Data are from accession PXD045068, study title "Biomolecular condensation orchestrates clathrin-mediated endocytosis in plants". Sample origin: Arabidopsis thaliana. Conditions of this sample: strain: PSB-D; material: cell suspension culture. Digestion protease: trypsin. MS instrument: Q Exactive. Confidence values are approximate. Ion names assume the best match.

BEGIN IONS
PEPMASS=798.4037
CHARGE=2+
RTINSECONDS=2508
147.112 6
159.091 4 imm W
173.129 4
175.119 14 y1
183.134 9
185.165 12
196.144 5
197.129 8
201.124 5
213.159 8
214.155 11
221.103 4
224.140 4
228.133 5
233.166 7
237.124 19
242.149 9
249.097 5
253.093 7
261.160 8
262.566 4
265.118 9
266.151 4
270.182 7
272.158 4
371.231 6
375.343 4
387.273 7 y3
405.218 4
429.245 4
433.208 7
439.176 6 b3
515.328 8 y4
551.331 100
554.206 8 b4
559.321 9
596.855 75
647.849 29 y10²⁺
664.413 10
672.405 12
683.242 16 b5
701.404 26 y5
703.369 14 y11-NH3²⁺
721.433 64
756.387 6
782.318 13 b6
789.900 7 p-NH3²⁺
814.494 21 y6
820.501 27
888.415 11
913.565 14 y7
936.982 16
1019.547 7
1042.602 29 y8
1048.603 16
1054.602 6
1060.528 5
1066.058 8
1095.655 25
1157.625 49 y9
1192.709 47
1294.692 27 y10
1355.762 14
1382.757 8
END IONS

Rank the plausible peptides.
(+42.01)-MQHDEVIWQVIR
How sure: secure
Close rivals: none
Probably co-isolated: QIYPPINVLPSLSR/2 at m/z 798.96, with 242.149 b2, 559.321 y5, 672.405 y6, 1095.655 y10, 1192.709 y11, 1355.762 y12